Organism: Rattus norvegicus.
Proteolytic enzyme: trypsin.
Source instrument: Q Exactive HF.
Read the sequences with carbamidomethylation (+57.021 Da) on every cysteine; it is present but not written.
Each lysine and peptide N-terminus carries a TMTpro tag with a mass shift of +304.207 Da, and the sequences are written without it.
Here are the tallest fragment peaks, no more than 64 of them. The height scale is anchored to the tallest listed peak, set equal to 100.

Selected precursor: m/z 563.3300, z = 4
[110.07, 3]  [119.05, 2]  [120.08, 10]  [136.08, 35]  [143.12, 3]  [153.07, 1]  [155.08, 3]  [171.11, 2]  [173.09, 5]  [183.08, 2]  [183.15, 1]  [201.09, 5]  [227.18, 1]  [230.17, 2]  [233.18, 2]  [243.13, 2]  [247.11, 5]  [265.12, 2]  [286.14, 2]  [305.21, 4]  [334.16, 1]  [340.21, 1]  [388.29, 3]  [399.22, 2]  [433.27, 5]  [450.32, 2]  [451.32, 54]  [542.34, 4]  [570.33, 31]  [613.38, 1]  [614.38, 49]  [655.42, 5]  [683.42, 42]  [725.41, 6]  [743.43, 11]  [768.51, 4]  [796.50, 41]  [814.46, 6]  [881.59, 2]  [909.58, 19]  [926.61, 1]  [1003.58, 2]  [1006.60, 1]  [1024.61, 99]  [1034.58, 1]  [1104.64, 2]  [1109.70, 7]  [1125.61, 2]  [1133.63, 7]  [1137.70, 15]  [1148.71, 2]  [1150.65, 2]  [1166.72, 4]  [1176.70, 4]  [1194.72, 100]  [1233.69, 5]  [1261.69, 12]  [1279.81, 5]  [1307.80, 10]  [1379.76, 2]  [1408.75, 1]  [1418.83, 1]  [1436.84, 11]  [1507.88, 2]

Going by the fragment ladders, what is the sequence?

A neutral mass of 2249.291 Da follows from the precursor at m/z 563.3300 with charge 4+.

y series from the C-terminal end, starting value H2O + H+ (19.018):
y1 451.32: +432.30 = K(+304.21)
y2 614.38: +163.06 = Y
y3 743.43: +129.05 = E
y4 814.46: +71.03 = A
The last y ion falls 1435.84 short of MH+, which corresponds to residues not identified by this step

b series read N-terminus first; origin at a proton (1.007):
b1 433.27: +432.26 = Q with the terminal +304.21
b2 570.33: +137.06 = H
b3 683.42: +113.09 = L/I
b4 796.50: +113.08 = L/I
b5 909.58: +113.08 = L/I
b6 1024.61: +115.03 = D
b7 1137.70: +113.09 = L/I
b8 1194.72: +57.02 = G
b9 1307.80: +113.08 = L/I
b10 1436.84: +129.04 = E
b11 1507.88: +71.04 = A
Going from the last b ion to the whole peptide (MH+ minus water): 724.41 = residues not identified by this step

The assignment is QHLLLDLGLEAEYK, and calculation gives its mass as 2249.292 Da. Note that the steps do not separate L from I.

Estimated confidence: 0.99
Fragment matches: 110.07: H immonium, 136.08: Y immonium, 143.12: int LG-28, 171.11: int LG, 173.09: int EA-28, 183.08: int EA-18, 201.09: int EA, 227.18: int LL, 243.13: int LE, 286.14: int DLG, 305.21: intact tag, 399.22: y4-17^2, 433.27: b1, 451.32: y1, 542.34: a2, 570.33: b2, 614.38: y2, 655.42: a3, 683.42: b3, 725.41: y3-18, 743.43: y3, 768.51: a4, 796.50: b4, 814.46: y4, 881.59: a5, 909.58: b5, 1006.60: b6-18, 1024.61: b6, 1109.70: a7, 1137.70: b7, 1166.72: a8, 1176.70: b8-18, 1194.72: b8, 1279.81: a9, 1307.80: b9, 1418.83: b10-18, 1436.84: b10, 1507.88: b11